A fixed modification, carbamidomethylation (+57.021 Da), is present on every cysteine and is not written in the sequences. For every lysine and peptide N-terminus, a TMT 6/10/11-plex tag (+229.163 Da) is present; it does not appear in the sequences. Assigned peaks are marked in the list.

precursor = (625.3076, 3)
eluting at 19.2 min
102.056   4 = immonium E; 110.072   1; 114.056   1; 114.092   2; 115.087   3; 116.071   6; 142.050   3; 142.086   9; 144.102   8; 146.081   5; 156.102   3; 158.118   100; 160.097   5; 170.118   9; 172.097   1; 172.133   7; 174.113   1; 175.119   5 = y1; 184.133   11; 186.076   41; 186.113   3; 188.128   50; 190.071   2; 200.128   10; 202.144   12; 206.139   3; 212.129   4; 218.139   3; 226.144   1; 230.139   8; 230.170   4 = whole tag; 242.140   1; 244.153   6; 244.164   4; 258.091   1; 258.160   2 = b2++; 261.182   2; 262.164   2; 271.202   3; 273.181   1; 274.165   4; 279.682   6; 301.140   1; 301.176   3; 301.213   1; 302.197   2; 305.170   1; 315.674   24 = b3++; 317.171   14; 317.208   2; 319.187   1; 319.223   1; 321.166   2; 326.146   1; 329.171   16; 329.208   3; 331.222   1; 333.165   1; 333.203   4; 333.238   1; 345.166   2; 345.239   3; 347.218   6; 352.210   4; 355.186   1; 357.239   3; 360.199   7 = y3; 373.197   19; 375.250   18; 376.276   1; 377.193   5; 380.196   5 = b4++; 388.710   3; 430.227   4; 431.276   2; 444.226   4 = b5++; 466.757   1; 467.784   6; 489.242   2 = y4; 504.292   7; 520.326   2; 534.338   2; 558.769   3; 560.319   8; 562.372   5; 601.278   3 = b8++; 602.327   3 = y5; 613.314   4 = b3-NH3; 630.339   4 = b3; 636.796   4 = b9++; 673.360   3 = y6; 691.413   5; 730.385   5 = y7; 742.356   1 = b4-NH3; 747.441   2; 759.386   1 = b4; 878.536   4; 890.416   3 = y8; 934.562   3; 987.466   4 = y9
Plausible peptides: {"REDEQPCGALEGQR": 0.90}
PTMs: only the fixed ones; Molecular formula: C72[13C]4H125N24[15N]O28S; Monoisotopic mass: 1872.8951 Da; Precursor mass error: +3.1 ppm; Intensity explained: 15%; Cleavages seen: 11 of 13; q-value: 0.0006; Species: Mus musculus; Observed mass: 1872.901 Da; Order not fixed by the main ion series: R1-E2, G12-Q13

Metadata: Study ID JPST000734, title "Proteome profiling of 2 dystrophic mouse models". Biological source: Mus musculus. Conditions of this sample: strain: C57BL/6 background; material: tibialis anterior muscle; health: mixed: healthy and Duchenne muscular dystrophy models; time: 80 weeks of age; multiplexed genotypes: wild type, mdx, mdx52 (3 mice each); fraction: IEF fraction 38. Digestion enzyme: trypsin. The fragmentation method was HCD, and the measurements were made on Q Exactive.